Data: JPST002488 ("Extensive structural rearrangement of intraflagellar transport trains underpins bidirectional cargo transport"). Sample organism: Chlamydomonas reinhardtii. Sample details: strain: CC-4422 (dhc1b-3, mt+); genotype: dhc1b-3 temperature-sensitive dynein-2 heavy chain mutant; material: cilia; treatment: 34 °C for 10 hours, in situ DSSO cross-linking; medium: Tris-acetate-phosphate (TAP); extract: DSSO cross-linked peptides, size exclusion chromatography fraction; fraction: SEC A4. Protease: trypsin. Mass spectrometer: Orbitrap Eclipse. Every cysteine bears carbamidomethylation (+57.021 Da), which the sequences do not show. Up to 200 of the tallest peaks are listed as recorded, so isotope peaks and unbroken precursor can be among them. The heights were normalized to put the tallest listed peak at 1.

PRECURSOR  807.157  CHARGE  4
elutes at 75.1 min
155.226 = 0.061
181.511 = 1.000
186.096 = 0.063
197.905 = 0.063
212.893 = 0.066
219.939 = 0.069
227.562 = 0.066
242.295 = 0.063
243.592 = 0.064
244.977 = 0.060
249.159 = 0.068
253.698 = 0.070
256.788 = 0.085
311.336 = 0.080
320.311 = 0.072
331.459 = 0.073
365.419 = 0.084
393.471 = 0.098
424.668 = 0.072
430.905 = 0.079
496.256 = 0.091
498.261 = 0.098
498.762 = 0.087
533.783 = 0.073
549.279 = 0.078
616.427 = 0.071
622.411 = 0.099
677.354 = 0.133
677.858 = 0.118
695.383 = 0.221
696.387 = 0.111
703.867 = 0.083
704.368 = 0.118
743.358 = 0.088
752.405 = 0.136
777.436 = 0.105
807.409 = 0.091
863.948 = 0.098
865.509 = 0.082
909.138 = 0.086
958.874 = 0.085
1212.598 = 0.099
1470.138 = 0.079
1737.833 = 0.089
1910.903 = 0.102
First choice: GPGGSLADAVAVASLSAASAAAAFGGSTGTGPPPTAGR [tentative, 60%]
Observed mass: 3224.599 Da
Ions assigned:
y7 695.383
y8 752.405
y14 1212.598
y7 M+1 696.387